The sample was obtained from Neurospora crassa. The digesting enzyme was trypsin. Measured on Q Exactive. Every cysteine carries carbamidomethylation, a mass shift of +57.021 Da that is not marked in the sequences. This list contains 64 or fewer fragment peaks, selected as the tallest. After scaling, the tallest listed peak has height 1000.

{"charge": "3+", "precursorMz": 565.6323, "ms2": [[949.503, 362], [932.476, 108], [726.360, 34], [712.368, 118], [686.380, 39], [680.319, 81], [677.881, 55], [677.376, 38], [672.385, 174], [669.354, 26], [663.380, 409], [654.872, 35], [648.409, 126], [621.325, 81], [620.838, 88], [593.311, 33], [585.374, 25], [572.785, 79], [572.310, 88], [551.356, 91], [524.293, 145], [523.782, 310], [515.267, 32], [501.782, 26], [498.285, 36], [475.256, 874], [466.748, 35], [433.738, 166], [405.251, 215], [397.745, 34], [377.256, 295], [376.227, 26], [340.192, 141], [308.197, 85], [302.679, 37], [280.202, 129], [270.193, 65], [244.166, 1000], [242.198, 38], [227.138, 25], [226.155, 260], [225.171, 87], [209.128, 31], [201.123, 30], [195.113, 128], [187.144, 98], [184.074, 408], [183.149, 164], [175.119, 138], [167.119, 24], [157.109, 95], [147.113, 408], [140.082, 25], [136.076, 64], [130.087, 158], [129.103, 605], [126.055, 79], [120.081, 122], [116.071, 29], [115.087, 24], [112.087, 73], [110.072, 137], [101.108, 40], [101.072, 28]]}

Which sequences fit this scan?
RIPMPRDT[Phospho]PPPIPK (confidence 0.99)

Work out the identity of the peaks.
| m/z | ion |
|---|---|
| 101.11 | immonium K |
| 112.09 | immonium R-NH3 |
| 129.10 | y1-H2O+ |
| 130.09 | y1-NH3+ |
| 147.11 | y1+ |
| 167.12 | internal PP-CO |
| 175.12 | b3-H2O++ |
| 195.11 | internal PP |
| 226.16 | y2-H2O+ |
| 227.14 | y2-NH3+ |
| 242.20 | a2+ |
| 244.17 | y2+ |
| 270.19 | b2+ |
| 308.20 | internal PPI |
| 376.23 | b6++ |
| 405.25 | internal PPPI |
| 433.74 | b7++ |
| 475.26 | b8-H3PO4++ |
| 498.29 | b4+ |
| 523.78 | b9-H3PO4++ |
| 551.36 | y5+ |
| 572.31 | b10-H3PO4++ |
| 620.84 | b11-H3PO4++ |
| 648.41 | y6+ |
| 677.38 | b12-H3PO4++ |
| 677.88 | b12-H3PO4++ isotope |
| 726.36 | b12++ |
| 949.50 | b8-H3PO4+ |

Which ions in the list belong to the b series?
b2, b4, b6, b7 and b12.

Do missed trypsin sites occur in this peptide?
It contains 2, located after R1 and R6.